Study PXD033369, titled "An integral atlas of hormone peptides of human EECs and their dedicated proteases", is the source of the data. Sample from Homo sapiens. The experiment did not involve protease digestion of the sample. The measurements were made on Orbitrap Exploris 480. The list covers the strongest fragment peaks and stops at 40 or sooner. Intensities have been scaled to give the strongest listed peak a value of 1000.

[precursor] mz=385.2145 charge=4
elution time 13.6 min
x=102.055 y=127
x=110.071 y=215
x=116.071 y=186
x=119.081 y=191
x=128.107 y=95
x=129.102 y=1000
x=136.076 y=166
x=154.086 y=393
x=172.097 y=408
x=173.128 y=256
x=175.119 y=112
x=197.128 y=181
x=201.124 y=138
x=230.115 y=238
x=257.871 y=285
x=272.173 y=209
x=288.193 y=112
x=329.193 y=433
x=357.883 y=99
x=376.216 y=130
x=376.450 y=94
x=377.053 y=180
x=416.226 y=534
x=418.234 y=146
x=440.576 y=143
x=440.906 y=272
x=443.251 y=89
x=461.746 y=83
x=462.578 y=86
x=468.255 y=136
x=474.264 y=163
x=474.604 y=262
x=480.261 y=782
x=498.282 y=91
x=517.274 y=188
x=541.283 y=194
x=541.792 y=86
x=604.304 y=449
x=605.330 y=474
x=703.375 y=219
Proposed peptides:
* VTQKSYKVSTSGPR, probability 0.99
Calculated mass: 1536.8260 Da
Taxon: Homo sapiens
Fragment ions: Y immonium 136.076, a2+ 173.128, y1+ 175.119, b2+ 201.124, internal TQ 230.115, y2+ 272.173, y3+ 329.193, y4+ 416.226, b7++ 418.234, y13+++ 480.261, y5+ 517.274, y10++ 541.283, y6+ 604.304, b11++ 605.330, y7+ 703.375